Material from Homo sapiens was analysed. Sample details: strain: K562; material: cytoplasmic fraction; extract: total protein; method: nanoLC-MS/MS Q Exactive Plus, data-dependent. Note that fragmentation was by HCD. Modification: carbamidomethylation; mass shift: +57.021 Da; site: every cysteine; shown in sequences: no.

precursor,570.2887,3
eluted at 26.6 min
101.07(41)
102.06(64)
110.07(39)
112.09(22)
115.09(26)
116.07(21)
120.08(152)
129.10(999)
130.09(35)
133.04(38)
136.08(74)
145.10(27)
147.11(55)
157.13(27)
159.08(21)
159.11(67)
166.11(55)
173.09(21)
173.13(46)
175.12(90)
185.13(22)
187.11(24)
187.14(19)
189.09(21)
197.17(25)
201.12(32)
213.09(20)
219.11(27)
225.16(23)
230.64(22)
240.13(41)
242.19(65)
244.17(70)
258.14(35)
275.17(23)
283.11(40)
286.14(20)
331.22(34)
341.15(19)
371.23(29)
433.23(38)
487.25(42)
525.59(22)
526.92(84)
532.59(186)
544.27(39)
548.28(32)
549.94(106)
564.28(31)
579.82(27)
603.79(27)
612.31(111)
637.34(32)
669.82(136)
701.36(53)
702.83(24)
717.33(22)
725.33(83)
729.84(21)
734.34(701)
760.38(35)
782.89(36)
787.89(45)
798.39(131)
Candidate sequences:
1) LKEDQTEYLEERR, probability 99%
Modified residues: none
Formula: C72H117N21O27
Theoretical neutral mass: 1707.8428 Da
Mass error: +0.9 ppm
Matched intensity: 43%
Observed mass: 1707.844 Da
Explained peaks:
175.12 y1 +R
331.22 y2 +R
166.11 y2²⁺
230.64 y3²⁺ +E
433.23 y6²⁺ +YLE
548.28 y8²⁺ +TE
612.31 y9²⁺ +Q
669.82 y10²⁺ +D
734.34 y11²⁺ +E
798.39 y12²⁺ +K
532.59 y12³⁺
242.19 b2 +LK
371.23 b3 +E
603.79 y9-NH3²⁺
725.33 y11-H2O²⁺
225.16 b2-NH3
564.28 p-H2O³⁺
101.07 immonium Q
102.06 immonium E
112.09 immonium R-NH3
136.08 immonium Y